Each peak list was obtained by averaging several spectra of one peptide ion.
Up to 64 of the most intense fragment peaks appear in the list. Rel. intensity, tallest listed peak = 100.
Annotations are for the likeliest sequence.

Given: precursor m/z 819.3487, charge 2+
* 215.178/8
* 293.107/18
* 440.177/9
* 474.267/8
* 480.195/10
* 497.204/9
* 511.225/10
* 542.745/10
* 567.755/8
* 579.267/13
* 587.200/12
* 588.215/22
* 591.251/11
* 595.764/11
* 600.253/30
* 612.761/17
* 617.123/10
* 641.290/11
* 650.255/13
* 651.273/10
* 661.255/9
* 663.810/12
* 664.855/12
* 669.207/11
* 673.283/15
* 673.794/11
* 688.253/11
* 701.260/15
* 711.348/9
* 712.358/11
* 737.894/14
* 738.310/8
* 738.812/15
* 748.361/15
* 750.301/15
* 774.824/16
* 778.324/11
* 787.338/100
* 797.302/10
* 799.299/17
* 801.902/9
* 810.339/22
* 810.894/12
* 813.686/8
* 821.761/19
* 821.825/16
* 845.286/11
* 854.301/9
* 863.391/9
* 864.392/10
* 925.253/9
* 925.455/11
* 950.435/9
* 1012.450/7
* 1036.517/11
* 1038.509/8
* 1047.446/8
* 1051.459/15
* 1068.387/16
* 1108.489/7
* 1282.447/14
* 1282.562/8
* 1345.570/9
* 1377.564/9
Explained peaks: 787.338 [precursor-CH4SO++]; 810.339 [precursor-H2O++]; 293.107 [b2+]; 1051.459 [y9+]; 673.283 [y11++]; 748.361 [y6+]; 587.200 [b4+]; 641.290 [y11-CH4SO++]; 673.794 [y11++ iso1]; 688.253 [b5+]; 591.251 [y10-NH3++]; 864.392 [y7+ iso1]; 863.391 [y7+]; 440.177 [b3+]; 950.435 [y8+]; 1345.570 [y11+]
Peptide matches: {"YEFM(+15.99)TSDHSYVSR": "99%"}
Explained intensity: 34%
Order not fixed by the main ion series: Y1-E2, H8-R13

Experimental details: The sample was obtained from Zea mays. Fragmentation was carried out by CID.